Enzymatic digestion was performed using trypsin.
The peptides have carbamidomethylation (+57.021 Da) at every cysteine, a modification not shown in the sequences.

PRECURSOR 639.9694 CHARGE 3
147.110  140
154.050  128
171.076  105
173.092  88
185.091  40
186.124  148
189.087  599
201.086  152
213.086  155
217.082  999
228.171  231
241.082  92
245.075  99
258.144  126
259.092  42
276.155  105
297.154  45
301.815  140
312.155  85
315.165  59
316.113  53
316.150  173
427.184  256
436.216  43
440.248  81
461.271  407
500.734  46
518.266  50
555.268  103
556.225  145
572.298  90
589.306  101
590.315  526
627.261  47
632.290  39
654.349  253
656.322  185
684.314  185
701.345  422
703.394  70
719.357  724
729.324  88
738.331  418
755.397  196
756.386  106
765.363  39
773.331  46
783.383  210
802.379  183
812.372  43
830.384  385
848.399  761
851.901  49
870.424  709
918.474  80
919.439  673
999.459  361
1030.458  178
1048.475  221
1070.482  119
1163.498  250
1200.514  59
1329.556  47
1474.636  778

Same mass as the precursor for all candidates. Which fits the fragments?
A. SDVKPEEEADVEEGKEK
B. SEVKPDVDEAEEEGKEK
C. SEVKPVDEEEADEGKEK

B. Totals of matched b and y ions: 7 for A, 18 for B and 10 for C.

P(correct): 99%
What each peak is:
| m/z | ion |
|---|---|
| 147.110 | y1+ |
| 173.092 | int(EA-CO) |
| 185.091 | int(PD-CO) |
| 186.124 | int(GK) |
| 189.087 | a2+ |
| 201.086 | int(EA) |
| 213.086 | int(PD) |
| 217.082 | b2+ |
| 228.171 | int(VK) |
| 241.082 | int(EE-H2O) |
| 245.075 | int(DE) |
| 258.144 | y2-H2O+ |
| 259.092 | int(EE) |
| 276.155 | y2+ |
| 297.154 | int(EGK-H2O) |
| 312.155 | int(PDV) |
| 315.165 | int(EGK) |
| 316.113 | int(DEA) |
| 316.150 | b3+ |
| 427.184 | int(PDVD) |
| 440.248 | int(VKPD) |
| 461.271 | y4+ |
| 556.225 | int(PDVDE) |
| 572.298 | y5-H2O+ |
| 590.315 | y5+ |
| 627.261 | int(PDVDEA) |
| 656.322 | b6+ |
| 701.345 | y6-H2O+ |
| 719.357 | y6+ |
| 729.324 | b13++ |
| 755.397 | b7+ |
| 830.384 | y7-H2O+ |
| 848.399 | y7+ |
| 870.424 | b8+ |
| 919.439 | y8+ |
| 999.459 | b9+ |
| 1030.458 | y9-H2O+ |
| 1048.475 | y9+ |
| 1070.482 | b10+ |
| 1163.498 | y10+ |
| 1474.636 | y13+ |